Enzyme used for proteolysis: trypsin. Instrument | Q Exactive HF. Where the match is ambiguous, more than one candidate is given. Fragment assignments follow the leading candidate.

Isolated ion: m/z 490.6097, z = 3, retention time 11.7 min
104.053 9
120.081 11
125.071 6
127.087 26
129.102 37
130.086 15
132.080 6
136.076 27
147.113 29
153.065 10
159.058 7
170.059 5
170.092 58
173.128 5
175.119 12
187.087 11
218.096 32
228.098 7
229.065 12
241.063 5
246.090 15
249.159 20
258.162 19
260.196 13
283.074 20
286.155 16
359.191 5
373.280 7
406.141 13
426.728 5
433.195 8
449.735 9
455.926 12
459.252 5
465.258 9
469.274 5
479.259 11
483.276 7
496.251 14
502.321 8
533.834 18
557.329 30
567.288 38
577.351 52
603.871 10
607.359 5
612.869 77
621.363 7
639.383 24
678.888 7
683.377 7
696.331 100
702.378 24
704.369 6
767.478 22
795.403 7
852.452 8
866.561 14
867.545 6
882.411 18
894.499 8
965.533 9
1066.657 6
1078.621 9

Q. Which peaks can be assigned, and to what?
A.
147.113 y1+
260.196 y2+
373.280 y3+
502.321 y4+
639.383 y5+
767.478 y6+
1066.657 y9+
533.834 y9++
577.351 y10++
612.869 y11++
246.090 b2+
129.102 y1-H2O+
130.086 y1-NH3+
229.065 b2-NH3+
218.096 a2+
359.191 internal ASSL
104.053 immonium M

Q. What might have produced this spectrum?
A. NMASSLVKHEIIK
Reliability: firm
Other contenders: none

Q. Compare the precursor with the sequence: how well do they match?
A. The computed m/z is 490.6097; the error is therefore +0.1 ppm.

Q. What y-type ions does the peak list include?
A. y1, y2, y3, y4, y5, y6, y9, y10 and y11.